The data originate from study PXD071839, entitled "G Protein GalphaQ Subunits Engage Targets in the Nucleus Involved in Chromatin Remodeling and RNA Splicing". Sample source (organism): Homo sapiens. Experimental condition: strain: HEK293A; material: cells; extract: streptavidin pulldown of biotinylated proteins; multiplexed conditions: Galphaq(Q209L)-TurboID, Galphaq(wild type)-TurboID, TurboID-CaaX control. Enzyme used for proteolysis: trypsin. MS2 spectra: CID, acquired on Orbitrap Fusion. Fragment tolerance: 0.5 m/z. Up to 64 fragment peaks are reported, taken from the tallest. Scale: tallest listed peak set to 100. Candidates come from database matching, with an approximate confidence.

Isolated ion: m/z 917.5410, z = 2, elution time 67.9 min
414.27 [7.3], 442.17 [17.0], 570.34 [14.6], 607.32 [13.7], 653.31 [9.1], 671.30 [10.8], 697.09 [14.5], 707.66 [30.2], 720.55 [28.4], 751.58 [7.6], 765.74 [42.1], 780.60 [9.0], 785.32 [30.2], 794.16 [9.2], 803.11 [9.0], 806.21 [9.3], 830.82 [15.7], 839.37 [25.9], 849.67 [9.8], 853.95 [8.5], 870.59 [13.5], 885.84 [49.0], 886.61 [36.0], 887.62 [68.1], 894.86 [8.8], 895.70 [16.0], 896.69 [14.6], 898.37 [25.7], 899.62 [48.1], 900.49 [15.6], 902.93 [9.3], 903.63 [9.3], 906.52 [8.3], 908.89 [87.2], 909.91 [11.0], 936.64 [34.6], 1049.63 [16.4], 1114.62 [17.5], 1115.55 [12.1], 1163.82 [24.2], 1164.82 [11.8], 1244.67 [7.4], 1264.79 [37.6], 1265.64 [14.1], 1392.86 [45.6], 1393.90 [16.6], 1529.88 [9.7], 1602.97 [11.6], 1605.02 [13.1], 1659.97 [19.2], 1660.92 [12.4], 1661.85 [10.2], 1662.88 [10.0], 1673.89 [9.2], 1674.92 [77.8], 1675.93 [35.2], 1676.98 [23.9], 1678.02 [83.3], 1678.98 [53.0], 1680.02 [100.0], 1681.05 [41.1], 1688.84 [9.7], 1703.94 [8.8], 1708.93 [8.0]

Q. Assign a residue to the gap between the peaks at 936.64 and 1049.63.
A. The spacing comes out at 112.99. That corresponds to leucine or isoleucine (L/I), residue mass 113.08.

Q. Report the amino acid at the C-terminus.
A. The residue is arginine (R).

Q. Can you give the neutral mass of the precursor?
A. A neutral mass of 1833.067 Da follows from (m/z − 1.00728) × 2.

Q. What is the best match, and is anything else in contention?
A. {"[TMTpro]-HQTNISELK[TMTpro]R": "high, 99%"}

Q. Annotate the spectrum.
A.
mz,ion
414.27,a(1)
442.17,b(1)
570.34,b(2)
607.32,y(2)
653.31,b(3)-H2O
671.30,b(3)
697.09,y(9)^2
720.55,y(3)
785.32,b(4)
849.67,y(4)
870.59,a(5)
908.89,precursor-H2O^2
936.64,y(5)
1049.63,y(6)
1114.62,b(7)
1115.55,b(7) iso1
1163.82,y(7)
1164.82,y(7) iso1
1264.79,y(8)
1265.64,y(8) iso1
1392.86,y(9)
1393.90,y(9) iso1
1659.97,b(9)
1660.92,b(9) iso1

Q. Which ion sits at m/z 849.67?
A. m/z 849.67 is assigned as y(4), that is, the last 4 residues (ELKR), charge 1+.

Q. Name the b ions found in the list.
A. b1, b2, b3, b4, b7 and b9.